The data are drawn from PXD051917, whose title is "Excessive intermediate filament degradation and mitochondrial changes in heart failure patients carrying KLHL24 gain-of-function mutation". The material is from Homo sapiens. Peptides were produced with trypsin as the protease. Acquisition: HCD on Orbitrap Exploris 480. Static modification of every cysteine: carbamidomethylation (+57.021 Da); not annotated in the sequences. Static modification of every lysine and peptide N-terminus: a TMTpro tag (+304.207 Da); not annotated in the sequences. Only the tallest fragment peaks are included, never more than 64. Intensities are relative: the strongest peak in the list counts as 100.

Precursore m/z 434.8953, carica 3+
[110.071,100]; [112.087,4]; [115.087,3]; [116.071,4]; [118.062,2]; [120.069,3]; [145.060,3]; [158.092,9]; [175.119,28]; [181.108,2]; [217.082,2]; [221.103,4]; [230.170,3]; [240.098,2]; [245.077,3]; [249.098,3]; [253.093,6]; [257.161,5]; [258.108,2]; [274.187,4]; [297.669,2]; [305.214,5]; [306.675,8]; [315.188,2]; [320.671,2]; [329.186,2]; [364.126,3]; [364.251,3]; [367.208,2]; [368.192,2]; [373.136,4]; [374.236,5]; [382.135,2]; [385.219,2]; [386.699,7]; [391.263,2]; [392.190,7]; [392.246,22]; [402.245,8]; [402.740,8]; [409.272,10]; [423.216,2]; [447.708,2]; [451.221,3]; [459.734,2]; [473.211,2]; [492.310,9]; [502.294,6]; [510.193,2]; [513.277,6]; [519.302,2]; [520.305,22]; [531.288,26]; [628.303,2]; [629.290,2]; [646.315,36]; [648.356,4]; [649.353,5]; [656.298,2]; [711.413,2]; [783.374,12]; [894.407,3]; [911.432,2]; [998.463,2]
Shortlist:
1) SQHDEQVR, 99%
Monoisotopic mass: 1301.6649 Da | Mass error: -0.6 ppm | Backbone bonds with an ion: 7 of 7 | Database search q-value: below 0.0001 | Protein match: Lamin-B2 (LMNB2, Q03252) | Precursor neutral mass: 1301.664 Da
Fragment ions:
110.071 → imm H
112.087 → imm R-NH3
158.092 → y1-NH3+
175.119 → y1+
217.082 → internal-DE-CO
240.098 → internal-EQ-H2O
245.077 → internal-DE
253.093 → internal-HD
257.161 → y2-NH3+
258.108 → internal-EQ
274.187 → y2+
305.214 → intact tag
320.671 → b3-NH3++
329.186 → b3++
364.126 → internal-HDE-H2O
364.251 → a1+
373.136 → internal-DEQ
382.135 → internal-HDE
385.219 → y3-NH3+
386.699 → b4++
392.190 → y6++
392.246 → b1+
402.245 → y3+
447.708 → y7-NH3++
451.221 → b5++
492.310 → a2+
502.294 → b2-H2O+
510.193 → internal-QHDE
513.277 → y4-H2O+
520.305 → b2+
531.288 → y4+
628.303 → y5-H2O+
629.290 → y5-NH3+
646.315 → y5+
783.374 → y6+
894.407 → y7-NH3+
911.432 → y7+